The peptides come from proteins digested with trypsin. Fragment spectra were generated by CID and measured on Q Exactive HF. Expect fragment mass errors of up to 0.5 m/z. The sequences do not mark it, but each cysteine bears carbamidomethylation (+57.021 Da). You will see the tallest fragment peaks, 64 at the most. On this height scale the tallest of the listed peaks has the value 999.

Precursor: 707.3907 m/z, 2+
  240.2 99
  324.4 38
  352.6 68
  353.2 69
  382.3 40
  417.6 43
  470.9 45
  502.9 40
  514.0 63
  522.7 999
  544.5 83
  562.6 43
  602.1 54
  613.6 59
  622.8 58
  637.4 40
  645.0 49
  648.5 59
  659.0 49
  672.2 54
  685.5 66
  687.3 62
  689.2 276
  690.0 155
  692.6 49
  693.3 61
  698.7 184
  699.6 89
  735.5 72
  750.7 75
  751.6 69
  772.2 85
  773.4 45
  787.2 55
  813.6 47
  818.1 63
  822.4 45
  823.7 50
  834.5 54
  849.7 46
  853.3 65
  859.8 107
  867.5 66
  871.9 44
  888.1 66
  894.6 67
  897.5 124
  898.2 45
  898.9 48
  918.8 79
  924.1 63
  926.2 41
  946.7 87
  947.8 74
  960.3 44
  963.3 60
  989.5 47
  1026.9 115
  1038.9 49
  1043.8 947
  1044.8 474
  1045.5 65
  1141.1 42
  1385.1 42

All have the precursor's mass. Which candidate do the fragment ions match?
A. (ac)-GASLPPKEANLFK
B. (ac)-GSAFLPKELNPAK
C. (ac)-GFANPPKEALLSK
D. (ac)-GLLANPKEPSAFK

A, namely (ac)-GASLPPKEANLFK. b and y ions matched in the spectrum: 7 for A, 0 for B, 0 for C and 1 for D.

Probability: 95%
Fragment ions: b3-H2O 240.2 | b4-H2O 353.2 | y9^2 522.7 | b7 693.3 | prec-H2O^2 698.7 | b8 822.4 | y8 946.7 | b10-H2O 989.5 | y9 1043.8 | y9 13C 1044.8